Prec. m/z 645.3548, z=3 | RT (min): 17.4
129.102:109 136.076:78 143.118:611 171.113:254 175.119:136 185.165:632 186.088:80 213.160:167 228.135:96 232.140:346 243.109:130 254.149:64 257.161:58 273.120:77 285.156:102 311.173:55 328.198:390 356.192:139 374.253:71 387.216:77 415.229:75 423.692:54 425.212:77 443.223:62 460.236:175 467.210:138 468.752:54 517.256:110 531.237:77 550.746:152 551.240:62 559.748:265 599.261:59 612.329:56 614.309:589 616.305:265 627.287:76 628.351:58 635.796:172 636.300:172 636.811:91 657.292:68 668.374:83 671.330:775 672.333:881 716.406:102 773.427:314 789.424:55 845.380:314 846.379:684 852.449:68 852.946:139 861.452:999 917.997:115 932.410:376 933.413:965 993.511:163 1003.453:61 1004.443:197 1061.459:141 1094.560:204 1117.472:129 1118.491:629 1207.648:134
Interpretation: VIGSNQKLTGYGGGLDAKR, probability 99%
Backbone bonds with an ion: 12 of 18; From protein: Methylated-DNA--protein-cysteine methyltransferase (Amuc_1567, B2ULK1); Protein positions: 141-159
Fragment annotation:
129.102 109 ?
136.076 78 Y immonium
143.118 611 ?
171.113 254 ?
175.119 136 y1
185.165 632 a2
186.088 80 ?
213.160 167 b2
228.135 96 int GGL
232.140 346 ?
243.109 130 ?
254.149 64 ?
257.161 58 ?
273.120 77 ?
285.156 102 int GGGL
311.173 55 ?
328.198 390 ?
356.192 139 ?
374.253 71 y3
387.216 77 y8++
415.229 75 ?
423.692 54 ?
425.212 77 ?
443.223 62 ?
460.236 175 y9-NH3++
467.210 138 ?
468.752 54 y9++
517.256 110 ?
531.237 77 ?
550.746 152 ?
551.240 62 ?
559.748 265 ?
599.261 59 ?
612.329 56 y18+++
614.309 589 ?
616.305 265 ?
627.287 76 ?
628.351 58 ?
635.796 172 ?
636.300 172 ?
636.811 91 ?
657.292 68 ?
668.374 83 y13++
671.330 775 ?
672.333 881 ?
716.406 102 y7
773.427 314 y8
789.424 55 y15++
845.380 314 ?
846.379 684 ?
852.449 68 y17-H2O++
852.946 139 y17-NH3++
861.452 999 y17++
917.997 115 y18++
932.410 376 ?
933.413 965 ?
993.511 163 y10
1003.453 61 ?
1004.443 197 ?
1061.459 141 ?
1094.560 204 y11
1117.472 129 ?
1118.491 629 ?
1207.648 134 y12

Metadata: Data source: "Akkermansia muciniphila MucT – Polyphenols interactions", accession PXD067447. Taxonomy: Akkermansia muciniphila ATCC BAA-835. Sample conditions: strain: MucT (ATCC BAA-835); material: cells; medium: basal medium; treatment: vehicle control; time: 21 h. The proteins had been digested by trypsin. Instrument: Orbitrap Exploris 480 (fragmentation by HCD).